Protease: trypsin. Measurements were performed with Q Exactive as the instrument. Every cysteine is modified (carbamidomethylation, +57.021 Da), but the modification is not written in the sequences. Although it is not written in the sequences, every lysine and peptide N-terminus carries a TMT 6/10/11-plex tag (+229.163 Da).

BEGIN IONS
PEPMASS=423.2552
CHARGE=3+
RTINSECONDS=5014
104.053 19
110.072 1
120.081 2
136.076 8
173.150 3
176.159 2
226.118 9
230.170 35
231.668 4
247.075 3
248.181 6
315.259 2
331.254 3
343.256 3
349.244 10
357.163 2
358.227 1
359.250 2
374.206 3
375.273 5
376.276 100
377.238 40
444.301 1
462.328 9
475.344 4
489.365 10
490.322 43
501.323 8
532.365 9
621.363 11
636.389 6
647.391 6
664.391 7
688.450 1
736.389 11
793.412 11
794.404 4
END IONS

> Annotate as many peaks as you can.
mz,ion
376.276,y(1)
475.344,y(2)
532.365,y(3)
647.391,y(4)
377.238,b(1)
490.322,b(2)
621.363,b(3)
736.389,b(4)
793.412,b(5)
359.250,y(1)-NH3
349.244,a(1)
462.328,a(2)
247.075,internal MD
104.053,Imm-M
120.081,Imm-F
230.170,tag ion

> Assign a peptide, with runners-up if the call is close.
FIMDGVK
Assignment confidence: 99%

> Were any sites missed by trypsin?
No site was missed.

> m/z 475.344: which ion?
Assignment for m/z 475.344: y(2), i.e. the last 2 residues (VK), charge 1+.